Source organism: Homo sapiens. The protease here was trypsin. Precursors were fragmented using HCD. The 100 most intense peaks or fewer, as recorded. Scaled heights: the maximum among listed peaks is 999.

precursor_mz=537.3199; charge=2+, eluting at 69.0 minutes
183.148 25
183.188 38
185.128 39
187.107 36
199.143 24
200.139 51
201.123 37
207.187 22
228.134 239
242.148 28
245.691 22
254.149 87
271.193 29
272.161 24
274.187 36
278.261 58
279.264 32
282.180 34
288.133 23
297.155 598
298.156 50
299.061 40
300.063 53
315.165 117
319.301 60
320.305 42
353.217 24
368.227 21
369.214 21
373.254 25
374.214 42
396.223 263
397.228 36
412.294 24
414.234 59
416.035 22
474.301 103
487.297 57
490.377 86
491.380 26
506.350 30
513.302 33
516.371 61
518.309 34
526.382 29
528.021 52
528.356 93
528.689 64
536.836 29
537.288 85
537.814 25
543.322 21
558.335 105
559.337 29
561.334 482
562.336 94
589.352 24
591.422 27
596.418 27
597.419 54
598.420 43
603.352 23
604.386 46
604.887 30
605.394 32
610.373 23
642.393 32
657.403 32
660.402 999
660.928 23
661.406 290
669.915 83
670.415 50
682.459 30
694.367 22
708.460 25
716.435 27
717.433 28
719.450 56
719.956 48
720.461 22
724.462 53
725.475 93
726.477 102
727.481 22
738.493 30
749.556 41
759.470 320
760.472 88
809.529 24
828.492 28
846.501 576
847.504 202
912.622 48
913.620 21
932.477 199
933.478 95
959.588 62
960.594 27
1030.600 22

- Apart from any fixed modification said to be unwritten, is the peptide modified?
  Yes. The peptide carries the following: carbamylation on the N-terminus.

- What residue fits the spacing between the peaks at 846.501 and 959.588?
  The gap amounts to 113.087; the matching residue is leucine or isoleucine (L/I) at residue mass 113.084.

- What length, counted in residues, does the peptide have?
  10 amino acid residues.

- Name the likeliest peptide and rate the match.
  (carb)-ALSVVSTVVR 99%

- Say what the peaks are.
  274.187: y2, 373.254: y3, 474.301: y4, 561.334: y5, 660.402: y6, 759.470: y7, 846.501: y8, 959.588: y9, 228.134: b2, 315.165: b3, 414.234: b4, 513.302: b5, 543.322: y5-H2O, 642.393: y6-H2O, 828.492: y8-H2O, 297.155: b3-H2O, 396.223: b4-H2O, 200.139: a2, 187.107: int. SV, 199.143: int. VV, 201.123: int. LS, 298.156: b3-H2O isotope, 397.228: b4-H2O isotope, 562.336: y5 isotope, 661.406: y6 isotope, 760.472: y7 isotope, 847.504: y8 isotope, 960.594: y9 isotope